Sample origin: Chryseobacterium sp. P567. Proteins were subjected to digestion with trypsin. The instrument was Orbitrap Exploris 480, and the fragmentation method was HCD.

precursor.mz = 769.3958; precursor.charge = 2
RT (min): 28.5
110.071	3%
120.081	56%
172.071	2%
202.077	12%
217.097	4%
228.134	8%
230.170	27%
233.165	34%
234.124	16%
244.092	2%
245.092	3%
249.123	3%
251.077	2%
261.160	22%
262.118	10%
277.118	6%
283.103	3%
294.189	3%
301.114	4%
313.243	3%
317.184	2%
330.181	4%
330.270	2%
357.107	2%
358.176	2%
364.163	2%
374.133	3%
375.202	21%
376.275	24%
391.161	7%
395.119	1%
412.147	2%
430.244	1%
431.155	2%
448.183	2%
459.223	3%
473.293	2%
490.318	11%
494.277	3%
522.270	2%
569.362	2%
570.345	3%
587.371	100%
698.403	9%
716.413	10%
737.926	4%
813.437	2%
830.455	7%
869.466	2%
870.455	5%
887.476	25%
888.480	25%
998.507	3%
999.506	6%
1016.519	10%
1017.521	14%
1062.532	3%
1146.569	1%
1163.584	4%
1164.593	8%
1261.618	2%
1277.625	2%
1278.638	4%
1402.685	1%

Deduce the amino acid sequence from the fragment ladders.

The 2+ precursor ion, m/z 769.3958, has neutral mass 1536.777 Da.

y ions in order from the C-terminus, measured from water plus a proton (19.018):
y1 376.275: +357.257 = K(+229.16)
y2 490.318: +114.043 = N
y3 587.371: +97.053 = P
y4 716.413: +129.042 = E
y5 830.455: +114.042 = N
y6 887.476: +57.021 = G
y7 1016.519: +129.043 = E
y8 1163.584: +147.065 = F
y9 1277.625: +114.041 = N
Spacing between the final y ion and MH+: 260.16 = a gap that fits F + L/I (order open)

b ions in order from the N-terminus, measured from a proton (1.007):
b2 261.160: +260.153 = a gap that fits F + L/I (order open)
b3 375.202: +114.042 = N
b4 522.270: +147.068 = F

The steps fix {260.153}NFEGNEPNK(+229.16), where a mass stands for residues that they leave open.

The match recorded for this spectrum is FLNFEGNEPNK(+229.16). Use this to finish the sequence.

- FL: calculated 260.152, observed 260.153
Whole peptide: calculated 1536.778 Da, measured 1536.777.

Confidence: 99%
Peak assignments: y1 = 376.275, y2 = 490.318, y3 = 587.371, y4 = 716.413, y5 = 830.455, y6 = 887.476, y7 = 1016.519, y8 = 1163.584, y9 = 1277.625, b2 = 261.160, b3 = 375.202, b4 = 522.270, y2-17 = 473.293, y3-18 = 569.362, y3-17 = 570.345, y4-18 = 698.403, y5-17 = 813.437, y6-18 = 869.466, y6-17 = 870.455, y7-18 = 998.507, y8-17 = 1146.569, b3-17 = 358.176, a2 = 233.165, a4 = 494.277, GN internal = 172.071, LN internal = 228.134, NF-28 internal = 234.124, NE internal = 244.092, FE-28 internal = 249.123, NF internal = 262.118, FE internal = 277.118, EGN-18 internal = 283.103, EGN internal = 301.114, NFE internal = 391.161, NFEG internal = 448.183, F immonium = 120.081, cleaved tag = 230.170, y6 isotope = 888.480